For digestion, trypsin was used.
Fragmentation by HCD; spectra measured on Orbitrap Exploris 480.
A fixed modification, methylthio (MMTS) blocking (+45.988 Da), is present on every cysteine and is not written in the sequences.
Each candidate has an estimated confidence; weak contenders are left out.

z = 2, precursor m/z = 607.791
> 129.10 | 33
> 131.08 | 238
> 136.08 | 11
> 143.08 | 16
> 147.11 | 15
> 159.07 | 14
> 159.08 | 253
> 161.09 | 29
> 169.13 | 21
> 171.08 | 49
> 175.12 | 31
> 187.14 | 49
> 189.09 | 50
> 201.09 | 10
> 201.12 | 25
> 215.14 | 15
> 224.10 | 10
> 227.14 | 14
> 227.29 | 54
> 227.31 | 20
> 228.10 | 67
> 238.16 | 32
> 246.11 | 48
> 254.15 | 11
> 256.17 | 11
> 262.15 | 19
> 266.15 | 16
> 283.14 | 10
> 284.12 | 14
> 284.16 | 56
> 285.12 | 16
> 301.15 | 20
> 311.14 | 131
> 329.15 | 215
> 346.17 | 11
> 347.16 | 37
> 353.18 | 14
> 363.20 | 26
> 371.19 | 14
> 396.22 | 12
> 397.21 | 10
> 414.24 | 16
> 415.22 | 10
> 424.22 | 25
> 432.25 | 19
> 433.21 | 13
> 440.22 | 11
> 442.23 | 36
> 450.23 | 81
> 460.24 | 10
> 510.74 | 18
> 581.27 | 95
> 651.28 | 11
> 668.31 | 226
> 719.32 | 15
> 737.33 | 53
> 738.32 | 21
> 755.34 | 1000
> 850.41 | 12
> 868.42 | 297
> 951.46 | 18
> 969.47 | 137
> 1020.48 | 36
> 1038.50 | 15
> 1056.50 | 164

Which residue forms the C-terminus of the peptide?
Arginine (R).

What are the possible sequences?
SASTISSMSTSR
Estimated probability: 0.99

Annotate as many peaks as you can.
131.08 a_2; 159.08 b_2; 161.09 internal ST-CO; 171.08 internal ST-H2O; 175.12 y_1; 187.14 internal TI-CO; 189.09 internal ST; 201.12 internal IS; 215.14 internal TI; 228.10 b_3-H2O; 246.11 b_3; 262.15 y_2; 329.15 b_4-H2O; 346.17 y_3-NH3; 347.16 b_4; 363.20 y_3; 432.25 a_5; 433.21 y_4-NH3; 442.23 b_5-H2O; 450.23 y_4; 460.24 b_5; 581.27 y_5; 651.28 y_6-NH3; 668.31 y_6; 737.33 y_7-H2O; 755.34 y_7; 850.41 y_8-H2O; 868.42 y_8; 951.46 y_9-H2O; 969.47 y_9; 1038.50 y_10-H2O; 1056.50 y_10